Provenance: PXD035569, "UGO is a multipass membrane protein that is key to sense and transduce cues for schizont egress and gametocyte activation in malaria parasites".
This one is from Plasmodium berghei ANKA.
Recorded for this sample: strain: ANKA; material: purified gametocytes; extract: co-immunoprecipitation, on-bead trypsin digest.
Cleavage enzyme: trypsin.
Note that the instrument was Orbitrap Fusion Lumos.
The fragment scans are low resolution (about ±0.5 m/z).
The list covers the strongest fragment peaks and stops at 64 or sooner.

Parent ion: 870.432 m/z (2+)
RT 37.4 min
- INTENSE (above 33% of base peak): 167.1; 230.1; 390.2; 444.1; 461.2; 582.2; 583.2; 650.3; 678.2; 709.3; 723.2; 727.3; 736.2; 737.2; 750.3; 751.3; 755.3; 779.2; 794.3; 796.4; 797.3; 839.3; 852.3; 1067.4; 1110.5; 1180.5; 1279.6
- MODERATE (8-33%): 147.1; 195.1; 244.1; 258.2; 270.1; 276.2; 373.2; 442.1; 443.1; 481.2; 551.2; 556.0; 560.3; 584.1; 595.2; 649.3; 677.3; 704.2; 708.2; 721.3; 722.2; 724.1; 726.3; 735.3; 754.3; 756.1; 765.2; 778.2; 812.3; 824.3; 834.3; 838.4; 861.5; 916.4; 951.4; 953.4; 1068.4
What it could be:
* TQSEALH(cam)ENIVANEK, 0.70
Annotated peaks:
147.1  y1
230.1  b2
258.2  y2-H2O
276.2  y2
373.2  y3-NH3
390.2  y3
461.2  y4
556.0  y9²⁺
560.3  y5
824.3  b7
861.5  precursor-H2O²⁺
916.4  y8
953.4  b8
1067.4  b9
1068.4  b9 isotope
1110.5  y9
1180.5  b10
1279.6  b11